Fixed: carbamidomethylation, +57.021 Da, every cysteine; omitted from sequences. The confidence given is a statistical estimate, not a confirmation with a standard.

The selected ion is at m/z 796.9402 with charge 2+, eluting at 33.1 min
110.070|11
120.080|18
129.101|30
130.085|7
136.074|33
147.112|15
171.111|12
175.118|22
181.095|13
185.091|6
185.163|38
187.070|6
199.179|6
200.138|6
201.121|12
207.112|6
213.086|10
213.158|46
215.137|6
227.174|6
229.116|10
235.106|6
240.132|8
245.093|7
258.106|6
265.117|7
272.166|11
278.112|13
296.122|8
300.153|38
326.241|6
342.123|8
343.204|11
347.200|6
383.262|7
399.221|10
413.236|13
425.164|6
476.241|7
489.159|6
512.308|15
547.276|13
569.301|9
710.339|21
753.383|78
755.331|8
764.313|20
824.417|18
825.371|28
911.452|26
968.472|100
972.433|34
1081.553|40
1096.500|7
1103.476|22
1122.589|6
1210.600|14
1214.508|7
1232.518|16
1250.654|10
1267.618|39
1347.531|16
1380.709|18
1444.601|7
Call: LVIGEIGSAPSPEAPR
Confidence: very strong
Calculated mass: 1591.8570 Da; Mass error: +5.6 ppm; Intensity explained: 55%; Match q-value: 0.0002; Precursor neutral mass: 1591.866 Da; Residues the ladder does not order: L1-V2, P10-S11, P12-E13
Assigned peaks:
m/z 171.11: internal IG
m/z 175.12: y1
m/z 185.09: internal PS
m/z 185.16: a2
m/z 187.07: internal GE
m/z 213.16: b2
m/z 272.17: y2
m/z 300.15: internal IGE
m/z 326.24: b3
m/z 343.20: y3
m/z 383.26: b4
m/z 399.22: internal VIGE
m/z 413.24: internal IGEI
m/z 512.31: b5
m/z 569.30: y5
m/z 753.38: y7
m/z 824.42: y8
m/z 911.45: y9
m/z 968.47: y10
m/z 1081.55: y11
m/z 1210.60: y12
m/z 1250.65: b13
m/z 1267.62: y13
m/z 1380.71: y14
Another precursor seems to contribute: M[Oxidation]PDEMFDYAETAR [z=2] - b2 245.09, y3 347.20, y4 476.24, b4 489.16, y5 547.28, y6 710.34, y7 825.37, y8 972.43, y9 1103.48, y10 1232.52, y12 1444.60

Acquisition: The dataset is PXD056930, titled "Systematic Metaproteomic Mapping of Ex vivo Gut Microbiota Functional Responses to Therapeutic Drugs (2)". Recorded for this sample: organism: human gut metagenome; material: feces (ex vivo cultured gut microbiota). The proteins were cleaved with trypsin. Mass spectrometer Orbitrap Exploris 480, fragmentation HCD.